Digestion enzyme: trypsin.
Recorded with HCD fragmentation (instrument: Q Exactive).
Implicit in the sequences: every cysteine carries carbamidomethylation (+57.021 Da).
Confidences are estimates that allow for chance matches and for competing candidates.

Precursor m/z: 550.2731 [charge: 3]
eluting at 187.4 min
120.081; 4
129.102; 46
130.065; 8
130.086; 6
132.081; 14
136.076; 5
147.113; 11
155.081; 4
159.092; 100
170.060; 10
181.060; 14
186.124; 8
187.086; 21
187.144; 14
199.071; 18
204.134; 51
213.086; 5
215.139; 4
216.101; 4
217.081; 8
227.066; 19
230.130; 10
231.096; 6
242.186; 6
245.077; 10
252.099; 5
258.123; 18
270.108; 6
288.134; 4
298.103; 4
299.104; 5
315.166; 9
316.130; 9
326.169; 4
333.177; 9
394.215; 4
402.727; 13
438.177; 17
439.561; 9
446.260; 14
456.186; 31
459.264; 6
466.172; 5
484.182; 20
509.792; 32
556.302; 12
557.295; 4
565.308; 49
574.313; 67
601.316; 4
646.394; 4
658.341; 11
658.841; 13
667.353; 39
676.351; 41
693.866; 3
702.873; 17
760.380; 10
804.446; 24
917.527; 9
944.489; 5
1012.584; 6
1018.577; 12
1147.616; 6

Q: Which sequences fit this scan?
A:
#1 EDAWETLKTELEGK (prob. 99%)

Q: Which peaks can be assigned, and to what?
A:
mz,ion
147.11,y1
204.13,y2
333.18,y3
446.26,y4
676.35,y6
804.45,y7
402.73,y7^2+
917.53,y8
459.26,y8^2+
1018.58,y9
509.79,y9^2+
1147.62,y10
574.31,y10^2+
667.35,y11^2+
702.87,y12^2+
760.38,y13^2+
245.08,b2
129.10,y1-18
130.09,y1-17
186.12,y2-18
315.17,y3-18
557.30,y5-18
658.34,y6-18
394.22,y7-17^2+
565.31,y10-18^2+
658.84,y11-17^2+
693.87,y12-18^2+
227.07,b2-18
298.10,b3-18
484.18,b4-18
217.08,a2
187.14,TL-28 internal
213.09,ET-18 internal
215.14,TL internal
230.13,AW-28 internal
231.10,ET internal
242.19,LK internal
258.12,AW internal
288.13,WE-28 internal
316.13,WE internal
159.09,imm. W

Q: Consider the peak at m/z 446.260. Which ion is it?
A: What appears at m/z 446.260 is y4, namely the last 4 residues (LEGK), charge 1+.

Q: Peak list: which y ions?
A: y1, y2, y3, y4, y6, y7, y8, y9, y10, y11, y12 and y13.

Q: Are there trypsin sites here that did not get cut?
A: Cleavage was missed after K8, for a total of 1.

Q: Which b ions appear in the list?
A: b2.